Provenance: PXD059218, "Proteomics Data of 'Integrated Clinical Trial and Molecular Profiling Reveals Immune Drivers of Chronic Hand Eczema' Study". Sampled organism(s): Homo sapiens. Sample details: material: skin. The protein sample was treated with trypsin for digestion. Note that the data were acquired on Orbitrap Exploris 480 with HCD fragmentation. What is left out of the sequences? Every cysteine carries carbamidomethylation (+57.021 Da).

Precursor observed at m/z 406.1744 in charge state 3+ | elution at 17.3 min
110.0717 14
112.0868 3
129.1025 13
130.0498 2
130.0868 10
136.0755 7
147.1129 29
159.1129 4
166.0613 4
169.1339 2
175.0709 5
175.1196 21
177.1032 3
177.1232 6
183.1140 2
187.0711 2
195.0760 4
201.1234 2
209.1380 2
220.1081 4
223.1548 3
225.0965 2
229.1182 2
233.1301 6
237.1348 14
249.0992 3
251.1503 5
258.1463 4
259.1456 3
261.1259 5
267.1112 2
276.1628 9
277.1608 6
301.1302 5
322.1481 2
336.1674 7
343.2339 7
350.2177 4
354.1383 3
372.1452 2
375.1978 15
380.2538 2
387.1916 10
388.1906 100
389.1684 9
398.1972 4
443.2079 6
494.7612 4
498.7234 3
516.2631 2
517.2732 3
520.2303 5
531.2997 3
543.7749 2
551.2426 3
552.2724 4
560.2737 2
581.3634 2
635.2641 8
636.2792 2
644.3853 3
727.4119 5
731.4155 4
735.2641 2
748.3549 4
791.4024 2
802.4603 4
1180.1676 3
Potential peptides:
1. DSEHIDDETR, probability 0.99
Modifications: none
Theoretical neutral mass: 1215.5004 Da
Error: +0.8 ppm
Backbone bonds with an ion: 7 of 9
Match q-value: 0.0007
Protein match: Epiplakin (EPPK1, P58107)
Protein's organism: Homo sapiens
Residues the ladder does not order: S2-E3, D7-E8
Labelled peaks:
- 110.0717: imm. H
- 112.0868: imm. R-NH3
- 175.0709: a2
- 175.1196: y1
- 276.1628: y2
- 387.1916: y3-H2O
- 443.2079: y7(2+)
- 498.7234: y8-H2O(2+)
- 520.2303: y4
- 551.2426: y9(2+)
- 635.2641: y5
- 748.3549: y6